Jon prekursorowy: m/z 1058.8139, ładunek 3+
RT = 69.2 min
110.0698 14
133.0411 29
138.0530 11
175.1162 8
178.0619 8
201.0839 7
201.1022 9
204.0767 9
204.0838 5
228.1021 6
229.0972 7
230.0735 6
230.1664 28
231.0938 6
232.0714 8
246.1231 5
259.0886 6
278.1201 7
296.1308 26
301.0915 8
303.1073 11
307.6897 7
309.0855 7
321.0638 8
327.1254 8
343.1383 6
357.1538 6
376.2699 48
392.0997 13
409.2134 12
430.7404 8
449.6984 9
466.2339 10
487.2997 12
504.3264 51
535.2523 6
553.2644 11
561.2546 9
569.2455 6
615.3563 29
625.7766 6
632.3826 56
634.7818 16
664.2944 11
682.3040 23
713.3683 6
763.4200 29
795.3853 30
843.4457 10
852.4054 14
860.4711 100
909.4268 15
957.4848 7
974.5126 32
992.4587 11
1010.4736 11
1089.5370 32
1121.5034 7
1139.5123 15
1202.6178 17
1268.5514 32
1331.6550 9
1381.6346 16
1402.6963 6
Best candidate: ASHLGSELGGTEELC(+57.02)C(+57.02)AAELDNPMQQK(+229.16)
Certainty: 0.99
Also possible: -
Formula: C127[13C]4H213N36[15N]O48S3
Error: -13.6 ppm
Protein: Phospholipid transfer protein C2CD2L (C2cd2l, Q80X80)
Location: 295-321
What each peak is: 860.4711 y5, 632.3826 y3, 504.3264 y2, 376.2699 y1, 1268.5514 b13, 974.5126 y6, 1089.5370 y7, 795.3853 b8, 615.3563 y3-NH3, 133.0411 imm C(cam), 763.4200 y4, 230.1664 tag ion, 296.1308 b3, 682.3040 b7, 1202.6178 y8, 1381.6346 b14, 634.7818 b13^2, 1139.5123 b12, 909.4268 b10, 852.4054 b9, 110.0698 imm H, 392.0997 int. C(+57.02)C(+57.02)A, 487.2997 y2-NH3, 409.2134 b4, 303.1073 int. C(+57.02)AA, 553.2644 b6, 992.4587 b11-H2O, 664.2944 b7-H2O, 1010.4736 b11, 466.2339 b5, 843.4457 y5-NH3, 561.2546 b12-H2O^2, 1331.6550 y9, 201.1022 int. PM-CO, 204.0767 int. C(+57.02)A-CO, 327.1254 int. DNP, 430.7404 y5^2, 321.0638 int. C(+57.02)C(+57.02), 232.0714 int. C(+57.02)A, 278.1201 b3-H2O, 957.4848 y6-NH3, 201.0839 int. AE, 229.0972 int. PM, 1121.5034 b12-H2O, 625.7766 b13-H2O^2, 231.0938 int. TE, 343.1383 int. NPM, 535.2523 b6-H2O, 230.0735 int. DN, 1402.6963 y10, 259.0886 int. EE, 357.1538 int. PMQ

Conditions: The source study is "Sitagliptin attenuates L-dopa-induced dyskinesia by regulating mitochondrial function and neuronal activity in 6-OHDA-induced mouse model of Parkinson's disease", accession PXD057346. The sample comes from Mus musculus. Conditions of this sample: run type: fraction series; material: striatum; mixed conditions: vehicle + L-dopa and sitagliptin + L-dopa; fraction: fraction 01. Digested with trypsin. The fragmentation method was HCD, and the measurements were made on Orbitrap Exploris 240.